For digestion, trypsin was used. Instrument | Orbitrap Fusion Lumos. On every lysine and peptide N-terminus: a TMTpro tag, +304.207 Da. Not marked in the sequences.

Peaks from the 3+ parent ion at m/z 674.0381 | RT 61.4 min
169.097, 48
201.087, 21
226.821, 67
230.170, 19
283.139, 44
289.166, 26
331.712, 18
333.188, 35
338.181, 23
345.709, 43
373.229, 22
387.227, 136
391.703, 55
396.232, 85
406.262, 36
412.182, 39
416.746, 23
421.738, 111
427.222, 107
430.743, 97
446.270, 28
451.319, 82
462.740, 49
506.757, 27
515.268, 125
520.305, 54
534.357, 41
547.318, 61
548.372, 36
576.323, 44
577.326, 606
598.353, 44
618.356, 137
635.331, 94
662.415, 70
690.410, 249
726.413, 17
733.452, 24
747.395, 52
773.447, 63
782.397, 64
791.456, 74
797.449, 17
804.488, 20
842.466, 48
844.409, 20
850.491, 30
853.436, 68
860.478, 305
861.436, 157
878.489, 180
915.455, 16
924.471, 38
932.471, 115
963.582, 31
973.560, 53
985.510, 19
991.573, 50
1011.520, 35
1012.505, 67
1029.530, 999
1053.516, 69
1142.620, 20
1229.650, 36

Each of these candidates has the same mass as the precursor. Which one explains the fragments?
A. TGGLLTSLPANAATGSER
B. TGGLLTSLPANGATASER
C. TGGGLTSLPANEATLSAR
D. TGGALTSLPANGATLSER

C = TGGGLTSLPANEATLSAR. Tally of matched b and y ions: 2 for A, 2 for B, 18 for C and 2 for D.

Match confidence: near certain
Labelled peaks:
333.19 → y3
446.27 → y4
547.32 → y5
618.36 → y6
747.40 → y7
861.44 → y8
932.47 → y9
1029.53 → y10
515.27 → y10++
1142.62 → y11
1229.65 → y12
406.26 → b1
520.31 → b3
577.33 → b4
690.41 → b5
791.46 → b6
878.49 → b7
991.57 → b8
844.41 → y8-NH3
915.46 → y9-NH3
1011.52 → y10-H2O
1012.51 → y10-NH3
506.76 → y10-NH3++
773.45 → b6-H2O
860.48 → b7-H2O
973.56 → b8-H2O
662.42 → a5
850.49 → a7
963.58 → a8
169.10 → internal PA
201.09 → internal EA
283.14 → internal PAN
412.18 → internal PANE
Probably co-isolated: TNDFAAEVAAQM[+15.9949]K [z=3] - y1 451.32, y2 598.35, b3 635.33, y3 726.41, b4 782.40, y4 797.45, b5 853.44, b6 924.47, b7 1053.52